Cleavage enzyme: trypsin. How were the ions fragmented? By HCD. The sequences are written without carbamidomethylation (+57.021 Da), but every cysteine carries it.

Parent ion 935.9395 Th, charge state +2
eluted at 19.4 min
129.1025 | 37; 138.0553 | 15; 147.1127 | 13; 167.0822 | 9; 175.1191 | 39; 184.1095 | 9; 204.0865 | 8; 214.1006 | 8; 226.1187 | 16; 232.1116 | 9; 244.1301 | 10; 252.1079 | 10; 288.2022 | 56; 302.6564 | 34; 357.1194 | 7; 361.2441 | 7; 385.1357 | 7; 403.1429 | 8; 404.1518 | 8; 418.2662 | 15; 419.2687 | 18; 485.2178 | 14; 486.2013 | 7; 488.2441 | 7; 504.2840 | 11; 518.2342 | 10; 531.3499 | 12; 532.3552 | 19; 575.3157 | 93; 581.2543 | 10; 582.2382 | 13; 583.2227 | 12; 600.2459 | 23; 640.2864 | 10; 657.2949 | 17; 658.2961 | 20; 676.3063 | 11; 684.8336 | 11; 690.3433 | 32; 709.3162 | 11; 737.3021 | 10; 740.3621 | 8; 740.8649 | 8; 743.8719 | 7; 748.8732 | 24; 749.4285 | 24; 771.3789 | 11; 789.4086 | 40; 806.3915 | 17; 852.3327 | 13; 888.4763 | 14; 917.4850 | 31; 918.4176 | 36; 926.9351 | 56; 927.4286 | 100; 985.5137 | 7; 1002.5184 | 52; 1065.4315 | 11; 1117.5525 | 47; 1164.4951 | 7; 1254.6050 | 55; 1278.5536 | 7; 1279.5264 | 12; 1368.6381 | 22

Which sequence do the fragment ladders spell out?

Neutral mass 1869.864 Da (precursor m/z 935.9395, 2+).

y series (read from the C-terminus; start 19.018, water plus a proton):
y1 175.1191: +156.1013 = R
y2 288.2022: +113.0831 = L/I
y4 504.2840: +216.0818 = a gap (could be D + T, or E + S, in either order)
y5 575.3157: +71.0317 = A
y6 690.3433: +115.0276 = D
y7 789.4086: +99.0653 = V
y8 888.4763: +99.0677 = V
y9 1002.5184: +114.0421 = N
y10 1117.5525: +115.0341 = D
y11 1254.6050: +137.0525 = H
y12 1368.6381: +114.0331 = N
Going from the last y ion to the whole peptide (MH+): 502.23 = an open gap

Partial sequence: <502.23>NHDNVVDA<216.0818>LR. L = Leu or Ile.

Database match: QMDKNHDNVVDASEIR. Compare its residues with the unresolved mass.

- QMDK: calculated 502.221, observed 502.23
- SE: calculated 216.075, observed 216.0818
Whole peptide: calculated 1869.864 Da, measured 1869.864.

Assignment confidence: 0.99
Ions assigned:
* 175.1191 = y1
* 232.1116 = a2
* 244.1301 = int(DK)
* 252.1079 = int(NH)
* 288.2022 = y2
* 357.1194 = b3-H2O
* 403.1429 = int(DASE)
* 485.2178 = b4-H2O
* 486.2013 = b4-NH3
* 504.2840 = y4
* 575.3157 = y5
* 600.2459 = b5-NH3
* 676.3063 = y12-NH3²⁺
* 684.8336 = y12²⁺
* 690.3433 = y6
* 737.3021 = b6-NH3
* 740.3621 = y13-NH3²⁺
* 740.8649 = y13-NH3²⁺ isotope
* 748.8732 = y13²⁺
* 789.4086 = y7
* 806.3915 = y14²⁺
* 852.3327 = b7-NH3
* 888.4763 = y8
* 926.9351 = precursor-H2O²⁺
* 927.4286 = precursor-NH3²⁺
* 1002.5184 = y9
* 1065.4315 = b9-NH3
* 1117.5525 = y10
* 1164.4951 = b10-NH3
* 1254.6050 = y11
* 1278.5536 = b11-H2O
* 1279.5264 = b11-NH3
* 1368.6381 = y12